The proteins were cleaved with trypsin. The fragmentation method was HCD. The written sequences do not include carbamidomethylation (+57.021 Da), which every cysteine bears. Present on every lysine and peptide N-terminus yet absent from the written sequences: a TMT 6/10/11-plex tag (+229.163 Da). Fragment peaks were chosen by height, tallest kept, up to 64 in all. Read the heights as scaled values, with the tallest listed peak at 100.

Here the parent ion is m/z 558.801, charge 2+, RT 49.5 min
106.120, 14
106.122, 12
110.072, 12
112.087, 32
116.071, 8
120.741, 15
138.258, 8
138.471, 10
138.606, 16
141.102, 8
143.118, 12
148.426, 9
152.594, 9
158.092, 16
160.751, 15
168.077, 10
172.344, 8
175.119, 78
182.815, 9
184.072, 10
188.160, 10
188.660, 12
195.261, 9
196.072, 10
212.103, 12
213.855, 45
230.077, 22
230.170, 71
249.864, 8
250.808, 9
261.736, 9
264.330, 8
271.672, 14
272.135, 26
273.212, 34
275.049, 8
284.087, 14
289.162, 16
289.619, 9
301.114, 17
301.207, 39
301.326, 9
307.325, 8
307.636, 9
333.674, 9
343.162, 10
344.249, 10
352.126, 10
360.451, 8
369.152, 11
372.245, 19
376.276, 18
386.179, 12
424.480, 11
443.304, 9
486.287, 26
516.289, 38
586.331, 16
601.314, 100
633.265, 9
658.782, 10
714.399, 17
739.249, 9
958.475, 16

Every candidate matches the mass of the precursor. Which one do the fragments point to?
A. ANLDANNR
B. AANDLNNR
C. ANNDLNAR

B, sequence AANDLNNR. Matched b and y ions: 4 for A, 8 for B and 2 for C.

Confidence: 0.99
Matched peaks:
601.314 b4
175.119 y1
230.170 cleaved tag
301.207 b1
516.289 y4
273.212 a1
112.087 immonium R-NH3
272.135 y2-NH3
486.287 b3
372.245 b2
301.114 int. AND
714.399 b5
289.162 y2
158.092 y1-NH3
386.179 y3-NH3
344.249 a2
343.162 int. NDL